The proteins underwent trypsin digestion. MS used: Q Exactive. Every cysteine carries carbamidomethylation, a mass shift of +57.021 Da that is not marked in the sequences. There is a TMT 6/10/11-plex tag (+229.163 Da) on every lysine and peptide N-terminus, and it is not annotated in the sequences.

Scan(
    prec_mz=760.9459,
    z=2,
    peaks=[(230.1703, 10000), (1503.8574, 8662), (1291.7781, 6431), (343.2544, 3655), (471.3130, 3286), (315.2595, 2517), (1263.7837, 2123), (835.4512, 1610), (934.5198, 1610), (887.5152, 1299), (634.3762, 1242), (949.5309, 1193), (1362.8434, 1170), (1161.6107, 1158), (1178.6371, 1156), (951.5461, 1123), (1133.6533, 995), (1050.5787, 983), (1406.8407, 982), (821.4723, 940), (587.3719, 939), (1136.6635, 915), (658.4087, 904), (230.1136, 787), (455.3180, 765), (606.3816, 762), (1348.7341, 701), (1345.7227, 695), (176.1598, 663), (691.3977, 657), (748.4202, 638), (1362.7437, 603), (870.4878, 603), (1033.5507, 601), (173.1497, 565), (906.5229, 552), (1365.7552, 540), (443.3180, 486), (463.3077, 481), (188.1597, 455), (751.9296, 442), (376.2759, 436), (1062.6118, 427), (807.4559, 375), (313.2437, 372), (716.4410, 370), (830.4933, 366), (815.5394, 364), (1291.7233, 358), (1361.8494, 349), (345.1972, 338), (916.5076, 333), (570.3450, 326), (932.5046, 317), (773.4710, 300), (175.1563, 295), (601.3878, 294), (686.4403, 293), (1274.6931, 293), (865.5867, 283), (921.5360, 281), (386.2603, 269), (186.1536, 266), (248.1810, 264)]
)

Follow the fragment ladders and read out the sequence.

From precursor m/z 760.9459 and charge 2+, the neutral mass comes to 1519.877 Da.

The y ladder begins at 19.018 (water plus a proton) and is read from the C-terminus:
y2 230.1136: +211.0958 = a gap that could be N + P
y3 587.3719: +357.2583 = K(+229.16)
y4 686.4403: +99.0684 = V
y5 773.4710: +87.0307 = S
y6 830.4933: +57.0223 = G
y7 887.5152: +57.0219 = G
y8 1050.5787: +163.0635 = Y
y9 1178.6371: +128.0584 = Q
From the last y ion to the whole peptide (MH+): 342.25 = L/I with the terminal +229.16

b series read N-terminus first; origin at a proton (1.007):
b1 343.2544: +342.2471 = L/I with the terminal +229.16
b2 471.3130: +128.0586 = Q
b3 634.3762: +163.0632 = Y
b4 691.3977: +57.0215 = G
b5 748.4202: +57.0225 = G
b6 835.4512: +87.0310 = S
b7 934.5198: +99.0686 = V
b8 1291.7781: +357.2583 = K(+229.16)
Step from the final b ion to the whole peptide (MH+ - H2O): 211.10 = a gap that could be N + P

What the steps support is LQYGGSVK<211.0958>; they leave the rest open. Any L could be I.

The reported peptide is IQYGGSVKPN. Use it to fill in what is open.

211.0958 Da is PN, whose residues add up to 211.096.
Peptide mass: 1519.876 Da (calculated).

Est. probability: 0.99
Annotation:
- y2, 230.1136
- intact tag, 230.1703
- a1, 315.2595
- b1, 343.2544
- a2, 443.3180
- internal-KP, 455.3180
- b2, 471.3130
- y3-NH3, 570.3450
- y3, 587.3719
- internal-GSVK, 601.3878
- a3, 606.3816
- b3, 634.3762
- y4, 686.4403
- b4, 691.3977
- b5, 748.4202
- y5, 773.4710
- a6, 807.4559
- y6, 830.4933
- b6, 835.4512
- y7-NH3, 870.4878
- y7, 887.5152
- a7, 906.5229
- b7-H2O, 916.5076
- b7, 934.5198
- y8-NH3, 1033.5507
- y8, 1050.5787
- y9-NH3, 1161.6107
- y9, 1178.6371
- a8, 1263.7837
- b8, 1291.7781